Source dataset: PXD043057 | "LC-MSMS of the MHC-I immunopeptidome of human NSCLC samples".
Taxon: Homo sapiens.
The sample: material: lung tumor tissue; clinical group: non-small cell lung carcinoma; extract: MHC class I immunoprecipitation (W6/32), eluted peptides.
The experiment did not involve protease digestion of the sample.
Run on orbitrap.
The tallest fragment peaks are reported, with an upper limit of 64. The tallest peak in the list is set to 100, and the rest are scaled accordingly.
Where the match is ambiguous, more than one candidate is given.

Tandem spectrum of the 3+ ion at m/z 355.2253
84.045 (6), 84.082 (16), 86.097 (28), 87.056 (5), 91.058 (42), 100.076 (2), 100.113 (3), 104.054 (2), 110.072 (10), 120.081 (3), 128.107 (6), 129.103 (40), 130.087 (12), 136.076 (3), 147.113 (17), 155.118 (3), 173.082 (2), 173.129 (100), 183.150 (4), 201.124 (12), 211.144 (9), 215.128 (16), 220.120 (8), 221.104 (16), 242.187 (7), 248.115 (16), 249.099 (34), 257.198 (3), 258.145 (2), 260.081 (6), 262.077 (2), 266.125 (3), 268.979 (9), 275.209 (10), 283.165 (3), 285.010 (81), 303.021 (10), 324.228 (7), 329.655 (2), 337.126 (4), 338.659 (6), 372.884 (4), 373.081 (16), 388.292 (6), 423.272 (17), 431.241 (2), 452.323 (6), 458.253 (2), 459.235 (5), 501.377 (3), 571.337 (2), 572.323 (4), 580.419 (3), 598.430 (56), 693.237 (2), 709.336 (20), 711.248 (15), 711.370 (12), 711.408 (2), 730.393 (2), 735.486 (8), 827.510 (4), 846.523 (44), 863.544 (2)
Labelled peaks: y1 (147.113), y2 (275.209), y3 (388.292), y4 (501.377), y5 (598.430), y6 (735.486), y7 (863.544), b2 (201.124), y1-H2O (129.103), y1-NH3 (130.087), y2-H2O (257.198), y7-NH3 (846.523), a2 (173.129), internal-PLI (324.228), internal-PLIK (452.323), Imm-Q-NH3 (84.045), Imm-K-NH3 (84.082), Imm-L/I (86.097), Imm-H (110.072)
ID: SIQHPLIKK
Assignment confidence: very strong, 99%
Other possibilities: -
Formula: C49H86N14O12; Calculated monoisotopic mass: 1062.6550 Da; Error: -0.8 ppm; Explained intensity: 48%; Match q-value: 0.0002; Protein match: Sacsin (SACS, Q9NZJ4); Neutral mass: 1062.654 Da; Stretches of unproven order: S1-I2